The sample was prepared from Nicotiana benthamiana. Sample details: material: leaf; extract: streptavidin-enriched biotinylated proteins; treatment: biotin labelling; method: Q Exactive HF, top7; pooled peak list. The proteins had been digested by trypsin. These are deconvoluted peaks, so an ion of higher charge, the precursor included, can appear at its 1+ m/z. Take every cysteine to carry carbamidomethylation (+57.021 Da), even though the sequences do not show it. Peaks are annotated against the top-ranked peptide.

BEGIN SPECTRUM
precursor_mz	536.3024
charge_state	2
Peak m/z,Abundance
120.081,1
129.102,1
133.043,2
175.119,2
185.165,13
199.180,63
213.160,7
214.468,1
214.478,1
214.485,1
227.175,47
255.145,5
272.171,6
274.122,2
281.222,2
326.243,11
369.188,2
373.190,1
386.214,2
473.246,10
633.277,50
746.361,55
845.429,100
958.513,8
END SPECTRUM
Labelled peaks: immonium C(cam) (133.043) | y1 (175.119) | int(IV-CO) (185.165) | a2 (199.180) | int(IV) (213.160) | b2 (227.175) | y2-NH3 (255.145) | y2 (272.171) | int(IC) (274.122) | b3 (326.243) | y3-NH3 (369.188) | int(VIC) (373.190) | y3 (386.214) | y4 (473.246) | y5 (633.277) | y6 (746.361) | y7 (845.429) | y8 (958.513)
Top hit: IIVICSNPR
Match probability: 0.99
Modifications: only the fixed ones | Formula: C46H82N14O13S | Theoretical neutral mass: 1070.5907 Da | Bond coverage: 8 of 8 | Source protein: Large ribosomal subunit protein bL36c (rpl36, Q3C1M1) | Location: 23-31 | Measured neutral mass: 1070.590 Da | Order not shown by the fragments: none